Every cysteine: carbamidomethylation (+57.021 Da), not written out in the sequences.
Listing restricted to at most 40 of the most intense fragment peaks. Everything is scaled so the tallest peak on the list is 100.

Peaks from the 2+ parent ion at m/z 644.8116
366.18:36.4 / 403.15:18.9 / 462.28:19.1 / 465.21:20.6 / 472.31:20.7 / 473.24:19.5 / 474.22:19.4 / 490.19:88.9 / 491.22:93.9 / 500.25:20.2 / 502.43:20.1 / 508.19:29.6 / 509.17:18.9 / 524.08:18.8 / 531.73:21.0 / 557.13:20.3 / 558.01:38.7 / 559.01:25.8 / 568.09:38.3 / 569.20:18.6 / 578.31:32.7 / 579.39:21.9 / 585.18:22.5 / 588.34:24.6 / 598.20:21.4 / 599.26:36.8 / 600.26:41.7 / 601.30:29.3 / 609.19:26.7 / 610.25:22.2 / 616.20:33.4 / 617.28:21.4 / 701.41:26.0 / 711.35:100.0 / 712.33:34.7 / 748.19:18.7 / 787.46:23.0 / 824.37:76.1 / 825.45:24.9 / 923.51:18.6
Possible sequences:
1. MYAVLGCGVYR, 90%
PTMs: only the fixed ones | Error: -1.4 ppm | Share of listed intensity explained: 29% | Backbone bonds with an ion: 3 of 10 | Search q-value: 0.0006 | From protein: Putative glutamine hydrolysing (Not ammonia-dependent) carbomoyl phosphate synthase,putative (TCDM_06188, V5BH92) | Protein's organism: Trypanosoma cruzi | Order not shown by the fragments: M1-A3, G6-R11
Peaks accounted for: 366.18 b_3, 462.28 y_8^2, 465.21 b_4, 578.31 b_5, 711.35 y_6, 712.33 y_6+i, 824.37 y_7, 825.45 y_7+i, 923.51 y_8

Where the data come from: Species of origin: Trypanosoma cruzi Dm28c. Sample details: strain: Dm28c; genotype: wild type. For digestion, trypsin was used. The instrument was LTQ Orbitrap XL ETD. Fragment m/z values are accurate only to about 0.5.